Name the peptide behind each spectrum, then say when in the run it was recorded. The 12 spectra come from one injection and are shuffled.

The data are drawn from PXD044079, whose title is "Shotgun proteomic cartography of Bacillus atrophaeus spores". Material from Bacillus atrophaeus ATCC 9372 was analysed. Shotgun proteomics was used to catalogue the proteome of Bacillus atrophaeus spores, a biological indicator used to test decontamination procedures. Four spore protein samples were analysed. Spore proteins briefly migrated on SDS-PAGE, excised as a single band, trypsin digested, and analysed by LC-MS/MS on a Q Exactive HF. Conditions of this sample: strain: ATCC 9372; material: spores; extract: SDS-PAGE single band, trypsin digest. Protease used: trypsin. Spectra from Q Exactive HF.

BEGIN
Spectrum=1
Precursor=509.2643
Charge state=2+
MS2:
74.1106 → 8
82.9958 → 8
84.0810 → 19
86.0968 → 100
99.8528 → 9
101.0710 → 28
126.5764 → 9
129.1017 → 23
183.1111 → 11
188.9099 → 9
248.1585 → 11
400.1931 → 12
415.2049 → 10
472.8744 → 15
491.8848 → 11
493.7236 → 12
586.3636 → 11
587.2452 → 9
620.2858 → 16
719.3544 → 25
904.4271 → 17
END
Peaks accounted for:
| m/z | ion |
|---|---|
| 248.1585 | y2 |
| 620.2858 | y5 |
| 719.3544 | y6 |
| 904.4271 | y8 |
| 129.1017 | y1-H2O |
| 415.2049 | y7-H2O 2+ |
| 84.0810 | imm(K-NH3) |
| 86.0968 | imm(L/I) |
| 101.0710 | imm(Q) |
Proposed sequence: LGQVNEETK
Estimated probability: 99%
Elution time: 23.3 minutes

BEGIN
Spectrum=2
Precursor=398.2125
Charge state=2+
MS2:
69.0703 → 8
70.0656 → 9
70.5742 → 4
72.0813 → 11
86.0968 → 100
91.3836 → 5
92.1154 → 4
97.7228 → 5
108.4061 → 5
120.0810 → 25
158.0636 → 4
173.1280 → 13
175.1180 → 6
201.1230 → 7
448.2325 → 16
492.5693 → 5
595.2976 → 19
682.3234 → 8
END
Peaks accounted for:
| m/z | ion |
|---|---|
| 175.1180 | y1 |
| 448.2325 | y4 |
| 595.2976 | y5 |
| 682.3234 | y6 |
| 201.1230 | b2 |
| 173.1280 | a2 |
| 86.0968 | imm(L/I) |
| 120.0810 | imm(F) |
Proposed sequence: ISFAMAR
Estimated probability: 99%
Elution time: 63.5 minutes

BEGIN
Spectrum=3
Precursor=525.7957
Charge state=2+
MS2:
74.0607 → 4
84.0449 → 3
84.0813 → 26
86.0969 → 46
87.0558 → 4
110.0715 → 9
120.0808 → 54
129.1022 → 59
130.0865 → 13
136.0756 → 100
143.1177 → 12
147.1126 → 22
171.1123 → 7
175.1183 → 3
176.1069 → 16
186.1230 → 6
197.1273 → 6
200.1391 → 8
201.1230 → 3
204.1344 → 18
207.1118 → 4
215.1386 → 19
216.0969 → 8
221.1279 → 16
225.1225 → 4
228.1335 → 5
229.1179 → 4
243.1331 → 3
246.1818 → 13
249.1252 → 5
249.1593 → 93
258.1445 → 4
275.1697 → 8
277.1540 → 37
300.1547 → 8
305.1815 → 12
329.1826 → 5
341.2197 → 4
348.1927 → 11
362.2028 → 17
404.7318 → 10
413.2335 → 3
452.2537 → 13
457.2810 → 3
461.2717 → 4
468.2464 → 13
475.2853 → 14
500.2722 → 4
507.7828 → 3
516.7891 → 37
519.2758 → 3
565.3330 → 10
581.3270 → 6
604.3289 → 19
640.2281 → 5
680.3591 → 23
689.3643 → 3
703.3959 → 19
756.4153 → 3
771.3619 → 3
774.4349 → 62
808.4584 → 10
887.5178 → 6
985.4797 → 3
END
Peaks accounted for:
| m/z | ion |
|---|---|
| 147.1126 | y1 |
| 275.1697 | y2 |
| 362.2028 | y3 |
| 475.2853 | y4 |
| 604.3289 | y5 |
| 703.3959 | y6 |
| 774.4349 | y7 |
| 887.5178 | y8 |
| 277.1540 | b2 |
| 348.1927 | b3 |
| 129.1022 | y1-H2O |
| 130.0865 | y1-NH3 |
| 258.1445 | y2-NH3 |
| 457.2810 | y4-H2O |
| 249.1593 | a2 |
| 516.7891 | precursor-H2O 2+ |
| 143.1177 | int AV-CO |
| 171.1123 | int AV |
| 201.1230 | int LS |
| 215.1386 | int EL-CO |
| 216.0969 | int SQ |
| 225.1225 | int EL-H2O |
| 229.1179 | int VE |
| 243.1331 | int EL |
| 300.1547 | int AVE |
| 329.1826 | int LSQ |
| 84.0449 | imm(E-H2O) |
| 84.0813 | imm(K-NH3) |
| 86.0969 | imm(L/I) |
| 136.0756 | imm(Y) |
Proposed sequence: YLAVELSQK
Estimated probability: 99%
Elution time: 64.8 minutes

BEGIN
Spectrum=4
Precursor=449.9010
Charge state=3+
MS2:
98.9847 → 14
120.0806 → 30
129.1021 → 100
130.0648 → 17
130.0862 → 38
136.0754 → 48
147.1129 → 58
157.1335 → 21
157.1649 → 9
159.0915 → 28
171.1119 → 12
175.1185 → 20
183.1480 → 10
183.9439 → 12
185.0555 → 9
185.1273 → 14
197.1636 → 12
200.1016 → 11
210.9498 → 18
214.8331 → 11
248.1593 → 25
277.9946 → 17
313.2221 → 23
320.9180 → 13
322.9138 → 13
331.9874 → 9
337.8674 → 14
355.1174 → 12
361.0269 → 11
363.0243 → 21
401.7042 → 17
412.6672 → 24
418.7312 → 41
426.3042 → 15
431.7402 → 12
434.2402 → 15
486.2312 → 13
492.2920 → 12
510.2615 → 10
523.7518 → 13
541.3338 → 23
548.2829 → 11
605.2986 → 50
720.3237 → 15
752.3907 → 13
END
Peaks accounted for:
| m/z | ion |
|---|---|
| 147.1129 | y1 |
| 248.1593 | y2 |
| 434.2402 | y3 |
| 548.2829 | y4 |
| 605.2986 | y5 |
| 720.3237 | y6 |
| 313.2221 | b3 |
| 426.3042 | b4 |
| 541.3338 | b5 |
| 129.1021 | y1-H2O |
| 130.0862 | y1-NH3 |
| 159.0915 | imm(W) |
Proposed sequence: KIALDSDGNWTK
Estimated probability: 99%
Elution time: 54.7 minutes

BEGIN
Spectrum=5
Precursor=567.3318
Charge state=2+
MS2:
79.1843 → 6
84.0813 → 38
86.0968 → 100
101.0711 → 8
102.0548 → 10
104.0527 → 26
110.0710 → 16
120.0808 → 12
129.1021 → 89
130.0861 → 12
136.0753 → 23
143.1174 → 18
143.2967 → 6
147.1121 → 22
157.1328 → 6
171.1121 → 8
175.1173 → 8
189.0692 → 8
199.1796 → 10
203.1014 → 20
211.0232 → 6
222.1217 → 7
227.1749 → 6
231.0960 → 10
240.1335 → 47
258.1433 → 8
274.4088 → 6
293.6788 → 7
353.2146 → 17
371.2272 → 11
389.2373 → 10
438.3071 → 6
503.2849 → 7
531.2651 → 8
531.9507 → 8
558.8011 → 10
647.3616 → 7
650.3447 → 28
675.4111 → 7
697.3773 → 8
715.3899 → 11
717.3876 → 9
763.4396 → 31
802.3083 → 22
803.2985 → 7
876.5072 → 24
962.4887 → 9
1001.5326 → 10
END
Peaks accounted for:
| m/z | ion |
|---|---|
| 147.1121 | y1 |
| 389.2373 | y3 |
| 503.2849 | y4 |
| 650.3447 | y5 |
| 763.4396 | y6 |
| 876.5072 | y7 |
| 258.1433 | b2 |
| 371.2272 | b3 |
| 129.1021 | y1-H2O |
| 130.0861 | y1-NH3 |
| 240.1335 | b2-H2O |
| 353.2146 | b3-H2O |
| 102.0548 | a1 |
| 199.1796 | int II-CO |
| 227.1749 | int II |
| 84.0813 | imm(K-NH3) |
| 86.0968 | imm(L/I) |
| 120.0808 | imm(F) |
Proposed sequence: EKIIFNLEK
Estimated probability: 99%
Elution time: 65.5 minutes

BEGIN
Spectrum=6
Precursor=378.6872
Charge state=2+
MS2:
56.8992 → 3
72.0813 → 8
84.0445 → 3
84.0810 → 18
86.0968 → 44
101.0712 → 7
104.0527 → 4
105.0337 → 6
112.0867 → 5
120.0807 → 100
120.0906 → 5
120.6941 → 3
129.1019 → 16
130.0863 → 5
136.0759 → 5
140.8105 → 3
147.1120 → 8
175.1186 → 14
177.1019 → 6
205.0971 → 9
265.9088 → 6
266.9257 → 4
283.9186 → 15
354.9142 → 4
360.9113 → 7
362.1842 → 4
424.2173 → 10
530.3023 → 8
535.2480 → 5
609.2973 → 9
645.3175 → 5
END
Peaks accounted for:
| m/z | ion |
|---|---|
| 147.1120 | y1 |
| 424.2173 | y4 |
| 609.2973 | y6 |
| 205.0971 | b2 |
| 129.1019 | y1-H2O |
| 130.0863 | y1-NH3 |
| 535.2480 | y5-NH3 |
| 177.1019 | a2 |
| 84.0445 | imm(Q-NH3) |
| 84.0810 | imm(K-NH3) |
| 101.0712 | imm(Q) |
| 120.0807 | imm(F) |
| 136.0759 | imm(Y) |
Proposed sequence: FGQGGYK
Estimated probability: 98%
Elution time: 24.2 minutes

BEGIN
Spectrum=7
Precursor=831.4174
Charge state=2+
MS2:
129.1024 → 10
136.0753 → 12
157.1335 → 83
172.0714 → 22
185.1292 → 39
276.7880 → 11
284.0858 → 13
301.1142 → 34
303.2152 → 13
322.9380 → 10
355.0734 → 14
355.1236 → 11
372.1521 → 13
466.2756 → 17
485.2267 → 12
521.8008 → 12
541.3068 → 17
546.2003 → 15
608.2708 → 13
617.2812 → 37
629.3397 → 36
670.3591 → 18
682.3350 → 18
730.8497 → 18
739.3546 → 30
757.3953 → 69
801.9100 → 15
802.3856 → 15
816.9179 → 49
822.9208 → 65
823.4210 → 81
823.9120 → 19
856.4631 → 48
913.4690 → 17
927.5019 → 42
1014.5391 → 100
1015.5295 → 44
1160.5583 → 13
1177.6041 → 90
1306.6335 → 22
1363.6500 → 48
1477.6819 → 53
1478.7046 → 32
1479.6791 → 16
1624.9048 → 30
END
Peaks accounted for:
| m/z | ion |
|---|---|
| 303.2152 | y2 |
| 466.2756 | y3 |
| 629.3397 | y4 |
| 757.3953 | y5 |
| 856.4631 | y6 |
| 927.5019 | y7 |
| 1014.5391 | y8 |
| 1177.6041 | y9 |
| 1306.6335 | y10 |
| 1363.6500 | y11 |
| 682.3350 | y11 2+ |
| 1477.6819 | y12 |
| 739.3546 | y12 2+ |
| 185.1292 | b2 |
| 485.2267 | b5 |
| 129.1024 | y1-H2O |
| 1160.5583 | y9-NH3 |
| 730.8497 | y12-NH3 2+ |
| 157.1335 | a2 |
| 172.0714 | int NG |
| 301.1142 | int NGE |
| 136.0753 | imm(Y) |
Proposed sequence: AINGEYSAVQYYRK
Estimated probability: 99%
Elution time: 54.7 minutes

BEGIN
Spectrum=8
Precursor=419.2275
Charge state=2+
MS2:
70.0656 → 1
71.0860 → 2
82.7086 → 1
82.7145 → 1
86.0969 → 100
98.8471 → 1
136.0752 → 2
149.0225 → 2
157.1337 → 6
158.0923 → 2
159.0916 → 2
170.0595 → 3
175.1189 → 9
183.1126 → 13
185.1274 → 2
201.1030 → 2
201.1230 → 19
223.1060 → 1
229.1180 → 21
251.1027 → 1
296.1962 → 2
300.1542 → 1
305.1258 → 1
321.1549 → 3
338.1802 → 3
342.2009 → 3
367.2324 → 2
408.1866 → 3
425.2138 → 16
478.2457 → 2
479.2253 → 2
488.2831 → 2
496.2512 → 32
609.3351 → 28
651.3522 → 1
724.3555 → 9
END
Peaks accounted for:
| m/z | ion |
|---|---|
| 175.1189 | y1 |
| 338.1802 | y2 |
| 425.2138 | y3 |
| 496.2512 | y4 |
| 609.3351 | y5 |
| 724.3555 | y6 |
| 229.1180 | b2 |
| 342.2009 | b3 |
| 158.0923 | y1-NH3 |
| 321.1549 | y2-NH3 |
| 408.1866 | y3-NH3 |
| 479.2253 | y4-NH3 |
| 201.1230 | a2 |
| 157.1337 | int LA-CO |
| 185.1274 | int LA |
| 223.1060 | int SY-CO |
| 251.1027 | int SY |
| 300.1542 | int DLA |
| 86.0969 | imm(L/I) |
| 136.0752 | imm(Y) |
Proposed sequence: LDLASYR
Estimated probability: 99%
Elution time: 63.8 minutes

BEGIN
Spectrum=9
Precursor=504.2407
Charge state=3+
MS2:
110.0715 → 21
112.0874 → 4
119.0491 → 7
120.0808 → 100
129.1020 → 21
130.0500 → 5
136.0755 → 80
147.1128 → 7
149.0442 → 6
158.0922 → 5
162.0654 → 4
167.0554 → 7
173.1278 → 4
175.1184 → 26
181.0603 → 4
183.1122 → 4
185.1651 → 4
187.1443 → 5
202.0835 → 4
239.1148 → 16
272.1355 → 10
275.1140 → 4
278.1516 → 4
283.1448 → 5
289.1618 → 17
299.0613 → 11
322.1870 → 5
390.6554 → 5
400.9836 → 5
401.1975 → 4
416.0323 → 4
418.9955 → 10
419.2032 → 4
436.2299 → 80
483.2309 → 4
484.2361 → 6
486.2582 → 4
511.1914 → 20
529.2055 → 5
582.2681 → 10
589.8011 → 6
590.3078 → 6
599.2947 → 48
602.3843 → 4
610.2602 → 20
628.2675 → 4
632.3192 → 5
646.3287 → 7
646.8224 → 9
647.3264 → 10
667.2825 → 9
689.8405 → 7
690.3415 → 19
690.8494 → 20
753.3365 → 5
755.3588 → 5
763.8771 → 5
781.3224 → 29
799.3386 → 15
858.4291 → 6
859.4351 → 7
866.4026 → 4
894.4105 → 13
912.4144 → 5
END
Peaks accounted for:
| m/z | ion |
|---|---|
| 175.1184 | y1 |
| 289.1618 | y2 |
| 436.2299 | y3 |
| 599.2947 | y4 |
| 529.2055 | b4 |
| 628.2675 | b5 |
| 799.3386 | b7 |
| 912.4144 | b8 |
| 158.0922 | y1-NH3 |
| 272.1355 | y2-NH3 |
| 419.2032 | y3-NH3 |
| 582.2681 | y4-NH3 |
| 866.4026 | y7-NH3 |
| 511.1914 | b4-H2O |
| 610.2602 | b5-H2O |
| 667.2825 | b6-H2O |
| 781.3224 | b7-H2O |
| 894.4105 | b8-H2O |
| 110.0715 | imm(H) |
| 112.0874 | imm(R-NH3) |
| 120.0808 | imm(F) |
| 136.0755 | imm(Y) |
Proposed sequence: EDFHVGNLYFNR
Estimated probability: 99%
Elution time: 90.5 minutes

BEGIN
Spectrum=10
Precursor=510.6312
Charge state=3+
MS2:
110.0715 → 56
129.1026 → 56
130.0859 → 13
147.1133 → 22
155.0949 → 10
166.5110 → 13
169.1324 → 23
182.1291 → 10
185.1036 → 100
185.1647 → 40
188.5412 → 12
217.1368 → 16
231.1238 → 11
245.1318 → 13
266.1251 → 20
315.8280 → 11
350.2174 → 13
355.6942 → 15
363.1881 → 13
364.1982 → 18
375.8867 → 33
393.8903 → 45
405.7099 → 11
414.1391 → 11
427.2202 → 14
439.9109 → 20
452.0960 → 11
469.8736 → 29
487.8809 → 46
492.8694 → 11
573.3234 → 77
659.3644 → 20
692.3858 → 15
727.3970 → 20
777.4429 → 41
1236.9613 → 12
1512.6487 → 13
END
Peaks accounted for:
| m/z | ion |
|---|---|
| 147.1133 | y1 |
| 363.1881 | y3 |
| 573.3234 | y5 |
| 355.6942 | y6 2+ |
| 659.3644 | y11 2+ |
| 439.9109 | y11 3+ |
| 350.2174 | b3 |
| 692.3858 | b12 2+ |
| 129.1026 | y1-H2O |
| 130.0859 | y1-NH3 |
| 185.1647 | a2 |
| 427.2202 | int PLTD |
| 110.0715 | imm(H) |
Proposed sequence: VIHQLTKHPLTDK
Estimated probability: 99%
Elution time: 24.6 minutes

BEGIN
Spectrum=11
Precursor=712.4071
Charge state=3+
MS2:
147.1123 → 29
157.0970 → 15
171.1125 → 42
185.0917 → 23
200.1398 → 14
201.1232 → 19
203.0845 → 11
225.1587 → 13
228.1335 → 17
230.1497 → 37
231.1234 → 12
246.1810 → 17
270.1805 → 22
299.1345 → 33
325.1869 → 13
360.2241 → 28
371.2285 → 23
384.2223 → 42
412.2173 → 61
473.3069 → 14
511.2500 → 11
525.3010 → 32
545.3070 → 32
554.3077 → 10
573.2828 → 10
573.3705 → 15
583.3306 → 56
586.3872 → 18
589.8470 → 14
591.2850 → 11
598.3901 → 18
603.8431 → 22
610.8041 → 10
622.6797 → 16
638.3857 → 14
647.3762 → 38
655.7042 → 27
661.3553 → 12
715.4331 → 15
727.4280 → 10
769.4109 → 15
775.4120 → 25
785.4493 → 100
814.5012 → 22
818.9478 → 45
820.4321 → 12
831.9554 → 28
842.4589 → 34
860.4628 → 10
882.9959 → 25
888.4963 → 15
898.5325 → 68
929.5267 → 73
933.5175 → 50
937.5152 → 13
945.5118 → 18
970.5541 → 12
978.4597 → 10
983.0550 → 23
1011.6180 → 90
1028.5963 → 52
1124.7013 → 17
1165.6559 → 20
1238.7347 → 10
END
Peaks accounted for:
| m/z | ion |
|---|---|
| 147.1123 | y1 |
| 246.1810 | y2 |
| 360.2241 | y3 |
| 473.3069 | y4 |
| 586.3872 | y5 |
| 715.4331 | y6 |
| 814.5012 | y7 |
| 929.5267 | y8 |
| 1028.5963 | y9 |
| 1165.6559 | y10 |
| 583.3306 | y10 2+ |
| 647.3762 | y11 2+ |
| 769.4109 | y13 2+ |
| 818.9478 | y14 2+ |
| 882.9959 | y15 2+ |
| 933.5175 | y16 2+ |
| 622.6797 | y16 3+ |
| 983.0550 | y17 2+ |
| 655.7042 | y17 3+ |
| 171.1125 | b2 |
| 270.1805 | b3 |
| 371.2285 | b4 |
| 598.3901 | b6 |
| 727.4280 | b7 |
| 842.4589 | b8 |
| 970.5541 | b9 |
| 554.3077 | b10 2+ |
| 603.8431 | b11 2+ |
| 661.3553 | b12 2+ |
| 775.4120 | b14 2+ |
| 831.9554 | b15 2+ |
| 888.4963 | b16 2+ |
| 945.5118 | b17 2+ |
| 545.3070 | b10-H2O 2+ |
| 200.1398 | int IN-CO |
| 201.1232 | int VT |
| 228.1335 | int IN |
| 230.1497 | int TK |
Proposed sequence: GIVTKVEDKHVDVEIINVK
Estimated probability: 99%
Elution time: 69.2 minutes

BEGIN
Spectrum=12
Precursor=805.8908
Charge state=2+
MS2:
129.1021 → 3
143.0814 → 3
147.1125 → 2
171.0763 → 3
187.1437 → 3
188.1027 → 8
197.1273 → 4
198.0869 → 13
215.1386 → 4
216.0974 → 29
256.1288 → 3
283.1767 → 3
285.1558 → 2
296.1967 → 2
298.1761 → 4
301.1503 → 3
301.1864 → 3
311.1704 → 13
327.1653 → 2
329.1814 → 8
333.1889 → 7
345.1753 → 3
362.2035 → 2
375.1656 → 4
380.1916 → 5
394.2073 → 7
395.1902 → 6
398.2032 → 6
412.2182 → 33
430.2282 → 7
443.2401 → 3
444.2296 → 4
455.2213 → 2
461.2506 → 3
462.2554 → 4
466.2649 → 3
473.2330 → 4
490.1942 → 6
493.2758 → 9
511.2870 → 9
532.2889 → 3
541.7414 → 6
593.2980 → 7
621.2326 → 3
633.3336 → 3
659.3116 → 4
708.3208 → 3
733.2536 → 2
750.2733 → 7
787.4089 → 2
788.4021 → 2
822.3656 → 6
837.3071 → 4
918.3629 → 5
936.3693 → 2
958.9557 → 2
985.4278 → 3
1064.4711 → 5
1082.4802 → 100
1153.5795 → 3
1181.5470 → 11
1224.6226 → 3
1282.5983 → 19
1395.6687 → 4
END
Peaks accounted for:
| m/z | ion |
|---|---|
| 147.1125 | y1 |
| 462.2554 | y4 |
| 593.2980 | y5 |
| 708.3208 | y6 |
| 822.3656 | y7 |
| 985.4278 | y8 |
| 1082.4802 | y9 |
| 541.7414 | y9 2+ |
| 1181.5470 | y10 |
| 1282.5983 | y11 |
| 1395.6687 | y12 |
| 216.0974 | b2 |
| 329.1814 | b3 |
| 430.2282 | b4 |
| 129.1021 | y1-H2O |
| 1064.4711 | y9-H2O |
| 198.0869 | b2-H2O |
| 311.1704 | b3-H2O |
| 412.2182 | b4-H2O |
| 511.2870 | b5-H2O |
| 188.1027 | a2 |
| 301.1864 | a3 |
| 187.1437 | int TI-CO |
| 197.1273 | int VP |
| 215.1386 | int TI |
| 298.1761 | int TVP |
| 375.1656 | int PYN |
| 490.1942 | int PYND |
| 621.2326 | int PYNDM |
| 750.2733 | int PYNDME |
Proposed sequence: NTITVPYNDMESVK
Estimated probability: 99%
Elution time: 81.3 minutes